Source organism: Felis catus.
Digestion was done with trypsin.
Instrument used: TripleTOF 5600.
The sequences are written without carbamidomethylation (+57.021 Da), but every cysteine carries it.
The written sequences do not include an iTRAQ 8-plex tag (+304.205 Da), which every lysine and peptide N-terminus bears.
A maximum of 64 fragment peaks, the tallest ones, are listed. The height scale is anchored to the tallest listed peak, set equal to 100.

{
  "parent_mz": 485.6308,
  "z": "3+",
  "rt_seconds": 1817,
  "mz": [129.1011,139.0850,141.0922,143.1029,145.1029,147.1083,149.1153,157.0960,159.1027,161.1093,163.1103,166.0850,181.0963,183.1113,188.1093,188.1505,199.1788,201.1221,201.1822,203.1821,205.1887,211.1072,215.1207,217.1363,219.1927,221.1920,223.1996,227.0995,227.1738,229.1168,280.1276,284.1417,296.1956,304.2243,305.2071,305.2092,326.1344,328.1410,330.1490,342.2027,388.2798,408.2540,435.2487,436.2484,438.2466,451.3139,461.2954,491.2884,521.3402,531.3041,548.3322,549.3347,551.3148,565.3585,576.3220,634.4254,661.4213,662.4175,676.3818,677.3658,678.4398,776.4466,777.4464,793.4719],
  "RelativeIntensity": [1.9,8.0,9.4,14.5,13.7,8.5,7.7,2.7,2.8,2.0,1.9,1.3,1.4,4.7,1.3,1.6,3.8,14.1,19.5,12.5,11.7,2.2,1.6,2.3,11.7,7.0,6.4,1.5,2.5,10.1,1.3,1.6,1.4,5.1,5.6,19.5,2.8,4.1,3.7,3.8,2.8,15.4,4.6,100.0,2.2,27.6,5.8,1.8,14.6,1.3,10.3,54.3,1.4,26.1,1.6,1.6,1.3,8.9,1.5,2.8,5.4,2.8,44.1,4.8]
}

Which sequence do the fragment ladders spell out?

The precursor, m/z 485.6308 with charge state 3+, has neutral mass 1453.871 Da.

Reading the y ions from the C-terminus, with water plus a proton (19.018) as the start:
y1 451.3139: +432.2961 = K(+304.21)
y2 565.3585: +114.0446 = N
y3 678.4398: +113.0813 = L/I
y4 793.4719: +115.0321 = D
Intact peptide (MH+) less the final y ion: 661.41 = a gap, not read here

We read the b series from the N-terminus, starting from a proton (1.007):
b1 436.2484: +435.2411 = M with the terminal +304.21
b2 549.3347: +113.0863 = L/I
b3 662.4175: +113.0828 = L/I
b4 777.4464: +115.0289 = D
MH+ less water exceeds the last b ion by 659.42, corresponding to a gap, not read here

Match: MLLDLNK, calculated mass 1453.879 Da. Caveat: nothing in these steps tells L from I.

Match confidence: 99%
Matched peaks:
| m/z | ion |
|---|---|
| 199.1788 | int. LL-CO |
| 201.1221 | int. LD-CO |
| 227.1738 | int. LL |
| 229.1168 | int. LD |
| 305.2092 | cleaved tag |
| 342.2027 | int. LLD |
| 408.2540 | a1 |
| 436.2484 | b1 |
| 451.3139 | y1 |
| 521.3402 | a2 |
| 548.3322 | y2-NH3 |
| 549.3347 | b2 |
| 565.3585 | y2 |
| 634.4254 | a3 |
| 661.4213 | y3-NH3 |
| 662.4175 | b3 |
| 678.4398 | y3 |
| 776.4466 | y4-NH3 |
| 777.4464 | b4 |
| 793.4719 | y4 |